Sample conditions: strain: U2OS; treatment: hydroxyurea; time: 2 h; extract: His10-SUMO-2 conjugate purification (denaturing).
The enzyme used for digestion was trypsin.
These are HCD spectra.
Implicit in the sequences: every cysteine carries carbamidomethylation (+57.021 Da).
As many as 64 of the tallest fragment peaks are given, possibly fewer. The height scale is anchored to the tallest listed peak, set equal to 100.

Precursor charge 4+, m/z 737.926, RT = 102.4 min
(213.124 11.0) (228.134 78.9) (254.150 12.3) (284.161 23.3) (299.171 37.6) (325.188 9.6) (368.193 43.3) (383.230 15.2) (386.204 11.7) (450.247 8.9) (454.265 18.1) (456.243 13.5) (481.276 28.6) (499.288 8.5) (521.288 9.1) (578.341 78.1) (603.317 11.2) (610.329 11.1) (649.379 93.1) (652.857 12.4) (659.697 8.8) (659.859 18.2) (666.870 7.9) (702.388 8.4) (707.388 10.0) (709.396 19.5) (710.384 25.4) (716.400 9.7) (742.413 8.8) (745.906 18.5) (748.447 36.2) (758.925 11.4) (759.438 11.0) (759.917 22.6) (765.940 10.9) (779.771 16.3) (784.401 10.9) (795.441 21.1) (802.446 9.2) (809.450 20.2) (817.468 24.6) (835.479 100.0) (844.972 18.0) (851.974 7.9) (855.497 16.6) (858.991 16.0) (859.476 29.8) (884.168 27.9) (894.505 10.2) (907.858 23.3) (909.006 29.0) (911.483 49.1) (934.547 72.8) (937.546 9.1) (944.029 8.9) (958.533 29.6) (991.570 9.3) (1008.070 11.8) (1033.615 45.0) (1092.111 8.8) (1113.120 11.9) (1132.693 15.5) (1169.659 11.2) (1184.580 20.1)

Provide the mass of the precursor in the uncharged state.
The calculation (m/z − 1.00728) × 4 returns 2947.675 Da.

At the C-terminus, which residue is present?
K, lysine.

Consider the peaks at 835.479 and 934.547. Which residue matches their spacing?
gap=99.068; residue=valine (V); residue mass=99.068

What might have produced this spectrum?
[Carbamyl]-ALASILLQDHIRDLDVVVVSVAGAFRK - firm, 99%

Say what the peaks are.
835.479  y8
649.379  y6
228.134  b2
578.341  y5
934.547  y9
1033.615  y10
368.193  b4-H2O
299.171  b3
748.447  y7
958.533  b17²⁺
909.006  b16²⁺
481.276  b5-H2O
884.168  y24³⁺
817.468  y22³⁺
907.858  y25³⁺
779.771  y21³⁺
1132.693  y11
1008.070  b18²⁺
386.204  b4
1092.111  b20-H2O²⁺
499.288  b5

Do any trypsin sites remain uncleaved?
The peptide has 2, after R12 and R26.

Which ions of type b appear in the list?
b2, b3, b4, b5, b16, b17 and b18.